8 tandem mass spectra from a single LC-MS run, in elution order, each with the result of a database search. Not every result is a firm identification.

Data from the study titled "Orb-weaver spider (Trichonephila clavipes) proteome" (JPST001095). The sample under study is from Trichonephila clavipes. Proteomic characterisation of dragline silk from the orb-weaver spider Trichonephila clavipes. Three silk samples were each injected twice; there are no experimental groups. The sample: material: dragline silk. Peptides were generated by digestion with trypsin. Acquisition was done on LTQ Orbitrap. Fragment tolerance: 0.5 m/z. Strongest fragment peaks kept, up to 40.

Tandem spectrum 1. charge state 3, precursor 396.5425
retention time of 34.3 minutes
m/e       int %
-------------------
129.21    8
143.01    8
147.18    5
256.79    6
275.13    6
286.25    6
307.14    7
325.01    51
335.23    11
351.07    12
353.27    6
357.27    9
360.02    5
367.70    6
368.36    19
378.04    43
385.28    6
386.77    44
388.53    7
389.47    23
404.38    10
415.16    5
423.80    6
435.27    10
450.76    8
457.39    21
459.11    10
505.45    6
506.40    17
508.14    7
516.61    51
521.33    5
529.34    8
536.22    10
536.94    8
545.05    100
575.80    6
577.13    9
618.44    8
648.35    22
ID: VGNAADRNDKK
Probability: 0.95
Modifications: none
Molecular formula: C47H82N18O18
Calculated monoisotopic mass: 1186.6054 Da
Precursor error: +0.2 ppm
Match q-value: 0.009
Explained peaks:
545.05	y10++
516.61	y9++
457.39	b9++
459.11	y8++
388.53	y6++
423.80	y7++
275.13	y2
521.33	b10++
147.18	y1

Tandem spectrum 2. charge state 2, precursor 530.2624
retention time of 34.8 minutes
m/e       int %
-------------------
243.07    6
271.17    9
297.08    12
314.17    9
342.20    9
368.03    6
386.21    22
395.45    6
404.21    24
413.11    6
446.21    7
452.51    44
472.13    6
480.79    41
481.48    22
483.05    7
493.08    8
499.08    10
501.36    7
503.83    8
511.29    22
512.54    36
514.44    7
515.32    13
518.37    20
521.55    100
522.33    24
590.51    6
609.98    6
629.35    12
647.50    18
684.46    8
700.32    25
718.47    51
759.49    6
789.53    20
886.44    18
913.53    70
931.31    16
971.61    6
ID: VGNAADRNDK
Probability: 0.99
Modifications: none
Molecular formula: C41H70N16O17
Calculated monoisotopic mass: 1058.5105 Da
Precursor error: -0.2 ppm
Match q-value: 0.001
Explained peaks:
521.55	parent-H2O++
913.53	b9
718.47	y6
452.51	y8++
480.79	y9++
511.29	b6-NH3
789.53	y7
886.44	y8-NH3
647.50	y5
515.32	y4-NH3
629.35	y5-H2O
342.20	b4
314.17	a4
271.17	b3
684.46	b7
514.44	y4-H2O
243.07	a3

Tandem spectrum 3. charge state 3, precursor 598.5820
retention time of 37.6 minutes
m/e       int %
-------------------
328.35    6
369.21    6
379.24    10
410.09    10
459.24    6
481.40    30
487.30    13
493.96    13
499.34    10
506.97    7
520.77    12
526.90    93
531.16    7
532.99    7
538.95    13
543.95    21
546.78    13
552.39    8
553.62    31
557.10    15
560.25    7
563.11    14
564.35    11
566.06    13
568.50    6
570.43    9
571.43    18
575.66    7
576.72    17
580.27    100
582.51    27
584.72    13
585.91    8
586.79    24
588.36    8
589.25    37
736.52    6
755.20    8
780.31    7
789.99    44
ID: not identified

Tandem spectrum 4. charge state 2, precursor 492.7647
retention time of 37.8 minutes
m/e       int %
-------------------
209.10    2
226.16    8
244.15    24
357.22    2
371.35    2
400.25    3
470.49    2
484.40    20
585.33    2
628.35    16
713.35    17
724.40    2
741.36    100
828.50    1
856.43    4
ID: RNENNIPK
Probability: 0.99
Modifications: none
Molecular formula: C40H69N15O14
Calculated monoisotopic mass: 983.5148 Da
Precursor error: +0.0 ppm
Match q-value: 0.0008
Explained peaks:
741.36	b6
244.15	y2
713.35	a6
628.35	b5
226.16	y2-H2O
400.25	b3
724.40	b6-NH3
357.22	y3
585.33	y5
828.50	y7

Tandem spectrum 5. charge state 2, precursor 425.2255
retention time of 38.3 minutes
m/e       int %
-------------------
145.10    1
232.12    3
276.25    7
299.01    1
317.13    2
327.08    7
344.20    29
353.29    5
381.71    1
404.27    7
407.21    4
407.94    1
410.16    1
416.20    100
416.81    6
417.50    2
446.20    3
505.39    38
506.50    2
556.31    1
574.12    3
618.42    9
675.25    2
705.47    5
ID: GSVSDKTR
Probability: 0.60
Competing matches: none of these (confidence 0.40)
Explained peaks:
416.20	parent-H2O++
344.20	y6-H2O++
276.25	y2
404.27	y3
353.29	y6++
705.47	y6
574.12	b6
446.20	b5
556.31	b6-H2O

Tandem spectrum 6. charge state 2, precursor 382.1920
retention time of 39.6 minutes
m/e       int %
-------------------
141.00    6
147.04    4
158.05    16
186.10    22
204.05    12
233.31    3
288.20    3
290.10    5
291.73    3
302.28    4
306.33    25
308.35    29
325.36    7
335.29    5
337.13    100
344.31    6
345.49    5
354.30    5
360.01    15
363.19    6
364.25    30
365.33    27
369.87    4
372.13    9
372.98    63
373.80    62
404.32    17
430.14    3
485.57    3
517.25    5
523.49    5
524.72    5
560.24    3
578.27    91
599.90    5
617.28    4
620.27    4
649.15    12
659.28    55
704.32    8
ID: M[Oxidation]AANGVGK
Probability: 0.55
Competing matches: none of these (confidence 0.45)
Explained peaks:
372.98	parent-H2O++
186.10	y2-H2O
404.32	b4
360.01	y4
204.05	y2
290.10	b3
617.28	b7
147.04	y1
560.24	b6

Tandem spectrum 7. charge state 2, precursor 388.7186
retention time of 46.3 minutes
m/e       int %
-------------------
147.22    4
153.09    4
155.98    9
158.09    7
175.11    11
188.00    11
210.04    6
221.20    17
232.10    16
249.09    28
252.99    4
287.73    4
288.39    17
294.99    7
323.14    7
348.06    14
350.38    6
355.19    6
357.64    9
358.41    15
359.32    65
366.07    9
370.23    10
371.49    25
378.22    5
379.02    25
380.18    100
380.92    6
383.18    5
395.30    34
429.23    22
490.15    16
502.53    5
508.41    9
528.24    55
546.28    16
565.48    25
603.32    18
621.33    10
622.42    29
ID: no confident match

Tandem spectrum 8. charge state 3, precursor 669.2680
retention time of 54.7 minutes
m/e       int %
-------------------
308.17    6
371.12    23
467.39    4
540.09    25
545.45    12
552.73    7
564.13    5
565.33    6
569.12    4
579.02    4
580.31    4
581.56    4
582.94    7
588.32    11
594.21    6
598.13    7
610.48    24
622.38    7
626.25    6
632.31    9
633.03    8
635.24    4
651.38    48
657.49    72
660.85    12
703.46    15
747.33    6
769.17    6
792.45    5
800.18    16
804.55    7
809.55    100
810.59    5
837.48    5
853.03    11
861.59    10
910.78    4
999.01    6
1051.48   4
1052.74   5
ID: EGDSPDWDDKGGDSPDADK
Probability: 0.99
Modifications: none
Molecular formula: C81H116N22O38
Calculated monoisotopic mass: 2004.7821 Da
Precursor error: +0.0 ppm
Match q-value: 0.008
Explained peaks:
809.55	y15++
540.09	y15+++
610.48	y12++
371.12	b4-H2O
703.46	y13++
545.45	y5
853.03	y16++
861.59	y9
632.31	y6
804.55	y8
747.33	y7
837.48	b16++
910.78	y17++